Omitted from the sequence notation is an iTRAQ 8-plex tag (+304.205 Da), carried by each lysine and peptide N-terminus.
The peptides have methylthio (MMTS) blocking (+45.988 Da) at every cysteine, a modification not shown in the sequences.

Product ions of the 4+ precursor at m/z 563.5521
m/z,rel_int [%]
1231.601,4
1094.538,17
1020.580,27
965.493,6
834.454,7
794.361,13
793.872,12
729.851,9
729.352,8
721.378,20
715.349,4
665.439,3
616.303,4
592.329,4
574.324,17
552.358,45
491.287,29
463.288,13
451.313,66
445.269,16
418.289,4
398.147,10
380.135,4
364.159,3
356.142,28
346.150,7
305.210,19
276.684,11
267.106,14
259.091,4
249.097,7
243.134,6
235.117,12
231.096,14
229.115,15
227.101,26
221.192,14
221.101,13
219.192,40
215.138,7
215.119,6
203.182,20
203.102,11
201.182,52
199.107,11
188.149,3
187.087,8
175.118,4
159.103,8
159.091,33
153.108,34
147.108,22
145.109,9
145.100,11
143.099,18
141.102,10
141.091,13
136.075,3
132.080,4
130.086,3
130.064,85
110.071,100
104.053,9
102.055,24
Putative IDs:
1. WTELMEHPEEITK, 0.99
Modifications: only the fixed ones | Calculated mass: 2250.1816 Da | Precursor error: -1.0 ppm | Share of listed intensity explained: 60% | Bonds covered: 11 of 12 | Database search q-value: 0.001 | Protein: Uncharacterized protein (T4D_4675, A0A0V1FQL9) | Position in protein: 328-340 | Species: Trichinella pseudospiralis | Residues whose order the peaks leave open: P8-E9
Peak annotations:
* 102.055 = imm E
* 104.053 = imm M
* 110.071 = imm H
* 159.091 = imm W
* 199.107 = int PE-CO
* 203.102 = int TE-CO
* 215.138 = int IT
* 227.101 = int PE
* 231.096 = int TE
* 235.117 = int HP
* 243.134 = int EL
* 249.097 = int EH-H2O
* 259.091 = int EE
* 267.106 = int EH
* 276.684 = y2++
* 305.210 = cleaved tag
* 346.150 = int EHP-H2O
* 356.142 = int PEE
* 364.159 = int EHP
* 380.135 = int MEH-H2O
* 398.147 = int MEH
* 451.313 = y1
* 463.288 = a1
* 491.287 = b1
* 552.358 = y2
* 574.324 = b2-H2O
* 592.329 = b2
* 616.303 = b7++
* 665.439 = y3
* 721.378 = b3
* 729.352 = b9++
* 729.851 = b9++ M+1
* 793.872 = b10++
* 834.454 = b4
* 965.493 = b5
* 1020.580 = y6
* 1094.538 = b6
* 1231.601 = b7

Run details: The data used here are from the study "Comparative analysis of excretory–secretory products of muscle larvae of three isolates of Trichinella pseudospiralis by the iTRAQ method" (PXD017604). Taxonomy: Trichinella pseudospiralis. Conditions of this sample: material: excretory-secretory products of muscle larvae; time: muscle larva stage; isolates mixed: USA, Australia, Russia (2 channels each). Proteins were digested with trypsin. The mass spectrometer was Q Exactive.